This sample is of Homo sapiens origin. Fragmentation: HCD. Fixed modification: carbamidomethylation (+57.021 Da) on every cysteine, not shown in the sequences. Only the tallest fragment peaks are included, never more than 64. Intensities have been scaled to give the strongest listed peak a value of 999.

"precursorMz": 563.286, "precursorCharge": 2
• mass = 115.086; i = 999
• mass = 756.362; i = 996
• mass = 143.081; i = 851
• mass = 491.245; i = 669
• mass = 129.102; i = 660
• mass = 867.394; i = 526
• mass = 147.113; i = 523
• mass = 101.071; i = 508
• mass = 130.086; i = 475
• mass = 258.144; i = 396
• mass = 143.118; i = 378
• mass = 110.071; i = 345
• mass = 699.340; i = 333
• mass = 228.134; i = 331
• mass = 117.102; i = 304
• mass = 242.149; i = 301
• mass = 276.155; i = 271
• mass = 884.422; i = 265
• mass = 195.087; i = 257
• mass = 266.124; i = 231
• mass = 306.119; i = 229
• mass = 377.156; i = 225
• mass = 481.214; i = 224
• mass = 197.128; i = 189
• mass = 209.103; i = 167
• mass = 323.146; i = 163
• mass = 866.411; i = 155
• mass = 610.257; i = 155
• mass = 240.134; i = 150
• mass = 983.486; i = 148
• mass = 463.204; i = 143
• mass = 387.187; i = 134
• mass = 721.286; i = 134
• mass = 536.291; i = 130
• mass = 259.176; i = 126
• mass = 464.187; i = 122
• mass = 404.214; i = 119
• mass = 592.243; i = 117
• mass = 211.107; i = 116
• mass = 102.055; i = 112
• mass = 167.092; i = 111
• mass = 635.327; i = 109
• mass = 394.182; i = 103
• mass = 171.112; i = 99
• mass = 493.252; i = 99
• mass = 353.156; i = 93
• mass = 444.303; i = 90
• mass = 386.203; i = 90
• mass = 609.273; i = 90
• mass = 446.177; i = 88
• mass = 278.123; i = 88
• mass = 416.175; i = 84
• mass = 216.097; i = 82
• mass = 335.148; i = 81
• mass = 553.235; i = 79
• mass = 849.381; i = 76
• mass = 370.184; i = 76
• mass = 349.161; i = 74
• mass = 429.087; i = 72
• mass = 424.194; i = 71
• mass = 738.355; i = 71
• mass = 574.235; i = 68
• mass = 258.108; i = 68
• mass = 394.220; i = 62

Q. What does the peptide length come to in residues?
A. A total of 11 residues.

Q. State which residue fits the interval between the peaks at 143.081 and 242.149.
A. The difference is 99.068, which corresponds to valine (V), residue mass 99.068.

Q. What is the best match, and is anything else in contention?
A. AAVQGHASQEK (confidence 99%)

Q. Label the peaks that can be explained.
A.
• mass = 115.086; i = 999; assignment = a2
• mass = 756.362; i = 996; assignment = y7
• mass = 143.081; i = 851; assignment = b2
• mass = 491.245; i = 669; assignment = y4
• mass = 129.102; i = 660; assignment = y1-H2O
• mass = 867.394; i = 526; assignment = y8-NH3
• mass = 147.113; i = 523; assignment = y1
• mass = 101.071; i = 508; assignment = immonium Q
• mass = 130.086; i = 475; assignment = y1-NH3
• mass = 258.144; i = 396; assignment = y2-H2O
• mass = 143.118; i = 378; assignment = internal AV-CO
• mass = 110.071; i = 345; assignment = immonium H
• mass = 699.340; i = 333; assignment = y6
• mass = 228.134; i = 331; assignment = internal VQ
• mass = 117.102; i = 304; assignment = unknown
• mass = 242.149; i = 301; assignment = b3
• mass = 276.155; i = 271; assignment = y2
• mass = 884.422; i = 265; assignment = y8
• mass = 195.087; i = 257; assignment = internal GH
• mass = 266.124; i = 231; assignment = internal GHA
• mass = 306.119; i = 229; assignment = unknown
• mass = 377.156; i = 225; assignment = unknown
• mass = 481.214; i = 224; assignment = unknown
• mass = 197.128; i = 189; assignment = unknown
• mass = 209.103; i = 167; assignment = internal HA
• mass = 323.146; i = 163; assignment = internal QGH
• mass = 866.411; i = 155; assignment = y8-H2O
• mass = 610.257; i = 155; assignment = unknown
• mass = 240.134; i = 150; assignment = unknown
• mass = 983.486; i = 148; assignment = y9
• mass = 463.204; i = 143; assignment = unknown
• mass = 387.187; i = 134; assignment = y3-NH3
• mass = 721.286; i = 134; assignment = unknown
• mass = 536.291; i = 130; assignment = unknown
• mass = 259.176; i = 126; assignment = unknown
• mass = 464.187; i = 122; assignment = unknown
• mass = 404.214; i = 119; assignment = y3
• mass = 592.243; i = 117; assignment = unknown
• mass = 211.107; i = 116; assignment = unknown
• mass = 102.055; i = 112; assignment = immonium E
• mass = 167.092; i = 111; assignment = internal GH-CO
• mass = 635.327; i = 109; assignment = b7
• mass = 394.182; i = 103; assignment = internal QGHA
• mass = 171.112; i = 99; assignment = internal AV
• mass = 493.252; i = 99; assignment = unknown
• mass = 353.156; i = 93; assignment = internal GHAS
• mass = 444.303; i = 90; assignment = unknown
• mass = 386.203; i = 90; assignment = y3-H2O
• mass = 609.273; i = 90; assignment = unknown
• mass = 446.177; i = 88; assignment = unknown
• mass = 278.123; i = 88; assignment = unknown
• mass = 416.175; i = 84; assignment = internal ASQE
• mass = 216.097; i = 82; assignment = internal SQ
• mass = 335.148; i = 81; assignment = unknown
• mass = 553.235; i = 79; assignment = unknown
• mass = 849.381; i = 76; assignment = unknown
• mass = 370.184; i = 76; assignment = unknown
• mass = 349.161; i = 74; assignment = unknown
• mass = 429.087; i = 72; assignment = unknown
• mass = 424.194; i = 71; assignment = internal HASQ
• mass = 738.355; i = 71; assignment = y7-H2O
• mass = 574.235; i = 68; assignment = unknown
• mass = 258.108; i = 68; assignment = internal QE
• mass = 394.220; i = 62; assignment = unknown